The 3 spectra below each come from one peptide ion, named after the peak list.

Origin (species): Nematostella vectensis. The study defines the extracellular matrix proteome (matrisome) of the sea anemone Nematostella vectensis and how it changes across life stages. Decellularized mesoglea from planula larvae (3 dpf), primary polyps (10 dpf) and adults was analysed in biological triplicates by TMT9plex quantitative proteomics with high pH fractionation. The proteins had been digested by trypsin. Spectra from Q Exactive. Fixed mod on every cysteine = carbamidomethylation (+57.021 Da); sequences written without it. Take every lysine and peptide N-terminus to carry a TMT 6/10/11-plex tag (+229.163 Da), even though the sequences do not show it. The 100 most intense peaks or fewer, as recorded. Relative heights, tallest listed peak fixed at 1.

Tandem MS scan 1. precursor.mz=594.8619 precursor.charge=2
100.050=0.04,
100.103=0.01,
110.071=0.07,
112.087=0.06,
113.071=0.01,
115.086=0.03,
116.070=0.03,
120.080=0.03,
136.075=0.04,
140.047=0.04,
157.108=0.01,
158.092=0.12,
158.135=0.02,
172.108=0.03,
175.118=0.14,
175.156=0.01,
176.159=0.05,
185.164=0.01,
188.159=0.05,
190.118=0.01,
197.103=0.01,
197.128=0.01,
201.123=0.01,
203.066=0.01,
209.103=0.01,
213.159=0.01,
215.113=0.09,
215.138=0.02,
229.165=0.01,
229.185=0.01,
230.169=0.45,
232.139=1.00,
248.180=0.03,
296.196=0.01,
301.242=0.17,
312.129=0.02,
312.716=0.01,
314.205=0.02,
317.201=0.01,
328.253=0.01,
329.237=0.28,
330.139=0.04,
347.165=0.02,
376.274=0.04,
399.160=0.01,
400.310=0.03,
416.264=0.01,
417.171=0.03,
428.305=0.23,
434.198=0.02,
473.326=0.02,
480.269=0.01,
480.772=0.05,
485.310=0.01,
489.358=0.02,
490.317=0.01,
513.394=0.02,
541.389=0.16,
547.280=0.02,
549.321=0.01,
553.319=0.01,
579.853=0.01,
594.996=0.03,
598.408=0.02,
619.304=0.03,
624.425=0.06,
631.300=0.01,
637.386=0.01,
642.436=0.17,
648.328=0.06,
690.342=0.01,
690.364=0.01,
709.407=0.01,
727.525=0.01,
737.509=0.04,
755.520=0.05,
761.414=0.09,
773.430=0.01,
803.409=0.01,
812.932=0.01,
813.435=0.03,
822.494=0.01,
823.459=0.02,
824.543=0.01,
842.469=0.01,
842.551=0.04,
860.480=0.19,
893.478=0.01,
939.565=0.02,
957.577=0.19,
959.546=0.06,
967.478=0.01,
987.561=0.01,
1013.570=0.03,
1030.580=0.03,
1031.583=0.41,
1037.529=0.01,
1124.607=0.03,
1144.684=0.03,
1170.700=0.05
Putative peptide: VVITLSDGR 0.99
Elemental formula: C49[13C]4H94N13[15N]O16; Neutral mass: 1187.709 Da; Residues whose order the peaks leave open: none
Annotation: [(232.139, "y2"), (230.169, "tag ion"), (329.237, "b1"), (428.305, "b2"), (860.480, "y8"), (957.577, "b7"), (301.242, "a1"), (642.436, "b4"), (541.389, "b3"), (175.118, "y1"), (158.092, "y1-NH3"), (215.113, "y2-NH3"), (761.414, "y7"), (112.087, "immonium R-NH3"), (648.328, "y6"), (624.425, "b4-H2O"), (755.520, "b5"), (842.551, "b6"), (330.139, "y3-NH3"), (737.509, "b5-H2O"), (400.310, "a2"), (417.171, "y4-NH3"), (347.165, "y3"), (215.138, "IT internal"), (939.565, "b7-H2O"), (434.198, "y4"), (547.280, "y5"), (513.394, "a3"), (314.205, "VIT internal"), (157.108, "y1-H2O"), (842.469, "y8-H2O"), (213.159, "VI internal"), (824.543, "b6-H2O"), (631.300, "y6-NH3"), (296.196, "VIT-H2O internal"), (727.525, "a5"), (197.128, "IT-H2O internal"), (203.066, "SD internal"), (201.123, "LS internal"), (185.164, "VI-CO internal")]

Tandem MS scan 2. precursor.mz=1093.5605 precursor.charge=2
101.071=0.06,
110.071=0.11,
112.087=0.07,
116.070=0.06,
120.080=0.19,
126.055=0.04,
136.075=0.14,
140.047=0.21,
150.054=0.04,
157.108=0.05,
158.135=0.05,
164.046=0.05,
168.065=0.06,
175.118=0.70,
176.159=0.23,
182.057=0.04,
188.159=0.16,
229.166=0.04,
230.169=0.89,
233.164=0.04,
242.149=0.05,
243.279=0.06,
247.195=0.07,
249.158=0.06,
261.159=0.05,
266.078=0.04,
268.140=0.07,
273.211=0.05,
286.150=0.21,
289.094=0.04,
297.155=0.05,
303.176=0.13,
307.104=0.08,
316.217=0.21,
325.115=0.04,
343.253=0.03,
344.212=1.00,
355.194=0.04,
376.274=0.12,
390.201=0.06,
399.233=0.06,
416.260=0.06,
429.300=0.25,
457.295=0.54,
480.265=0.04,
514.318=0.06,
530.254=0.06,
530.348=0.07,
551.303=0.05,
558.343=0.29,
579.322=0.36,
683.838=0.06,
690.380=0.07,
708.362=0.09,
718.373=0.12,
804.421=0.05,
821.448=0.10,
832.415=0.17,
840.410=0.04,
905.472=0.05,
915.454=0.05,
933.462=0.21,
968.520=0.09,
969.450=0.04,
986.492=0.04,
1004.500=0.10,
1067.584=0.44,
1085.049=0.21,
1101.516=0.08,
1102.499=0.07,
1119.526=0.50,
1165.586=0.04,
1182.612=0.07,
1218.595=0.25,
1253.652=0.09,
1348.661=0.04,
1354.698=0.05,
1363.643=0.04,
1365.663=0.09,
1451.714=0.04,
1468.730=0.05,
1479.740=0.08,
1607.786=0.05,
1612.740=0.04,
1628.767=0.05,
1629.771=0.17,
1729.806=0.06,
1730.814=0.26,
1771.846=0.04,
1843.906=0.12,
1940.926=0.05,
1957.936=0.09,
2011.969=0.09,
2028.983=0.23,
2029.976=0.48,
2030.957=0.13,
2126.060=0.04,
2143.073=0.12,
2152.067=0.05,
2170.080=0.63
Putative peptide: NLTCNTADVFLEYIQR 0.99
Elemental formula: C93[13C]4H153N24[15N]O30S; Protein match: Small ribosomal subunit protein uS10m (NEMVEDRAFT_v1g137996, A7SYK3); Neutral mass: 2185.106 Da; Residues whose order the peaks leave open: none
Annotation: [(344.212, "b1"), (230.169, "tag ion"), (175.118, "y1"), (457.295, "b2"), (1119.526, "b8"), (1067.584, "y8"), (579.322, "y4"), (558.343, "b3"), (429.300, "a2"), (1218.595, "b9"), (286.150, "y2-NH3"), (1085.049, "parent-NH3²⁺"), (316.217, "a1"), (933.462, "b6"), (120.080, "immonium F"), (832.415, "b5"), (136.075, "immonium Y"), (303.176, "y2"), (718.373, "b4"), (1004.500, "b7"), (821.448, "y6"), (708.362, "y5"), (968.520, "y7"), (1253.652, "y10"), (1365.663, "b10"), (1101.516, "b8-H2O"), (690.380, "a4"), (530.348, "a3"), (1102.499, "b8-NH3"), (112.087, "immonium R-NH3"), (1182.612, "y9"), (1729.806, "y14"), (399.233, "y3-NH3"), (416.260, "y3"), (390.201, "FLE internal"), (101.071, "immonium Q"), (1468.730, "y12"), (1354.698, "y11"), (261.159, "FL internal"), (1628.767, "y13"), (905.472, "a6"), (242.149, "IQ internal"), (157.108, "y1-H2O"), (915.454, "b6-H2O"), (1607.786, "b12"), (804.421, "y6-NH3"), (986.492, "b7-H2O"), (1165.586, "y9-NH3"), (233.164, "FL-CO internal"), (1451.714, "y12-NH3")]

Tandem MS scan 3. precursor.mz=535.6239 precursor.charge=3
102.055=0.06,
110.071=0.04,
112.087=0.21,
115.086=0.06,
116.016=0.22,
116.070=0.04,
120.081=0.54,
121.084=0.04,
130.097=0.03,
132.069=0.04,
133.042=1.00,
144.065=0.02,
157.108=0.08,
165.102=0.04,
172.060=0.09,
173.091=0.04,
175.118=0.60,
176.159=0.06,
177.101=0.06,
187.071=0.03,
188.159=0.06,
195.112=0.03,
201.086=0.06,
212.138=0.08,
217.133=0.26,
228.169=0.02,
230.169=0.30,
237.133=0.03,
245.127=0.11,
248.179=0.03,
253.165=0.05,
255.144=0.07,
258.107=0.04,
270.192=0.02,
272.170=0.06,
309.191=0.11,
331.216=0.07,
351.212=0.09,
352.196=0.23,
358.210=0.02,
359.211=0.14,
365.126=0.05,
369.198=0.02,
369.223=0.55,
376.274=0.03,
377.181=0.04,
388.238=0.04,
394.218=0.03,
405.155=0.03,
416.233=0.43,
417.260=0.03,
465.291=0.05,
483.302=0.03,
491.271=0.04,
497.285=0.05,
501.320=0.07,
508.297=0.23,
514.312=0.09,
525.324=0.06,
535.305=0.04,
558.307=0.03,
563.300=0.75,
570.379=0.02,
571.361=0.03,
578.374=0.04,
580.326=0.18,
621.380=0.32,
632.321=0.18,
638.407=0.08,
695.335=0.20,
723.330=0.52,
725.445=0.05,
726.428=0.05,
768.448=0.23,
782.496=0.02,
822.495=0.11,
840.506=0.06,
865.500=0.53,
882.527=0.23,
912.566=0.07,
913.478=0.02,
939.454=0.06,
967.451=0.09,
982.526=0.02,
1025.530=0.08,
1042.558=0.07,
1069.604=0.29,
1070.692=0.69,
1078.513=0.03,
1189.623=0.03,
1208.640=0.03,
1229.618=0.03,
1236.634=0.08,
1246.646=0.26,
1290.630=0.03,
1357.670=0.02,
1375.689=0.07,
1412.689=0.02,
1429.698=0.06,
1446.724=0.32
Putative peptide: EGFCPFIRPPR 0.99
Elemental formula: C71[13C]4H114N19[15N]O17S; Protein match: Uncharacterized protein (NEMVEDRAFT_v1g197457, A7RI46); Neutral mass: 1603.850 Da; Residues whose order the peaks leave open: P5-F6
Annotation: [(133.042, "immonium C(cam)"), (563.300, "b3"), (175.118, "y1"), (369.223, "y3"), (120.081, "immonium F"), (865.500, "y7-NH3"), (723.330, "b4"), (416.233, "b2"), (621.380, "y5-NH3"), (230.169, "tag ion"), (1246.646, "y10"), (217.133, "PF-CO internal"), (508.297, "y4-NH3"), (352.196, "y3-NH3"), (882.527, "y7"), (768.448, "y6-NH3"), (112.087, "immonium R-NH3"), (695.335, "a4"), (359.211, "b1"), (245.127, "PF internal"), (351.212, "y3-H2O"), (967.451, "b6"), (514.312, "PFIR internal"), (1025.530, "y8-NH3"), (1236.634, "b8"), (638.407, "y5"), (157.108, "y1-H2O"), (331.216, "a1"), (1042.558, "y8"), (255.144, "y2-NH3"), (272.170, "y2"), (939.454, "a6"), (525.324, "y4"), (102.055, "immonium E"), (365.126, "GFC internal"), (121.084, "immonium F M+1"), (388.238, "a2"), (1208.640, "a8"), (405.155, "FCP internal"), (1229.618, "y10-NH3"), (1189.623, "y9"), (195.112, "PP internal"), (417.260, "FIR internal"), (358.210, "PFI internal"), (270.192, "IR internal")]